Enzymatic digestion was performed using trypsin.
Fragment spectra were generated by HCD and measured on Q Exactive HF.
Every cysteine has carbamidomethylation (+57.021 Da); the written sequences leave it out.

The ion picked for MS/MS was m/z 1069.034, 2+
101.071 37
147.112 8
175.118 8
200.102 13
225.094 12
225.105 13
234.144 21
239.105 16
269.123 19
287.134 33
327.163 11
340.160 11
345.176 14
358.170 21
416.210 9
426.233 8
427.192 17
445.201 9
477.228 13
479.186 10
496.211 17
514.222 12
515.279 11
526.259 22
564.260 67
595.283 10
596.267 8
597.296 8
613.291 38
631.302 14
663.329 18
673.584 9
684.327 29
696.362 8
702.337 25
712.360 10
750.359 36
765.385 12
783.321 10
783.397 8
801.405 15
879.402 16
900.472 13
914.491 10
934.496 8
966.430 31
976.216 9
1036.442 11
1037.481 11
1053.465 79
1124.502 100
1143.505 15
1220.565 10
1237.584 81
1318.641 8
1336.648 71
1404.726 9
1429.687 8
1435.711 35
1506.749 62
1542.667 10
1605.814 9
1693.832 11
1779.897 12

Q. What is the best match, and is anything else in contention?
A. ASQASSVAVVLASSESVSNESK [99%]

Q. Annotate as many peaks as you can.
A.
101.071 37 immonium Q
147.112 8 y1
175.118 8 unassigned
200.102 13 internal-QA
225.094 12 unassigned
225.105 13 unassigned
234.144 21 y2
239.105 16 unassigned
269.123 19 b3-H2O
287.134 33 b3
327.163 11 unassigned
340.160 11 b4-H2O
345.176 14 y3-H2O
358.170 21 b4
416.210 9 unassigned
426.233 8 unassigned
427.192 17 b5-H2O
445.201 9 b5
477.228 13 y4
479.186 10 unassigned
496.211 17 unassigned
514.222 12 b6-H2O
515.279 11 unassigned
526.259 22 unassigned
564.260 67 y5
595.283 10 unassigned
596.267 8 unassigned
597.296 8 unassigned
613.291 38 b7-H2O
631.302 14 b7
663.329 18 y6
673.584 9 unassigned
684.327 29 b8-H2O
696.362 8 unassigned
702.337 25 b8
712.360 10 unassigned
750.359 36 y7
765.385 12 unassigned
783.321 10 unassigned
783.397 8 b9-H2O
801.405 15 b9
879.402 16 y8
900.472 13 b10
914.491 10 unassigned
934.496 8 unassigned
966.430 31 y9
976.216 9 unassigned
1036.442 11 y10-NH3
1037.481 11 unassigned
1053.465 79 y10
1124.502 100 y11
1143.505 15 unassigned
1220.565 10 y12-NH3
1237.584 81 y12
1318.641 8 y13-H2O
1336.648 71 y13
1404.726 9 unassigned
1429.687 8 unassigned
1435.711 35 y14
1506.749 62 y15
1542.667 10 unassigned
1605.814 9 y16
1693.832 11 unassigned
1779.897 12 y18

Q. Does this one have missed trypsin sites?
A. None.

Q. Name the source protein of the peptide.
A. Leucine aminopeptidase 2, chloroplastic (LAP2, Q944P7, Arabidopsis thaliana), residues 186 to 207; number of other genes with the same peptide: 2.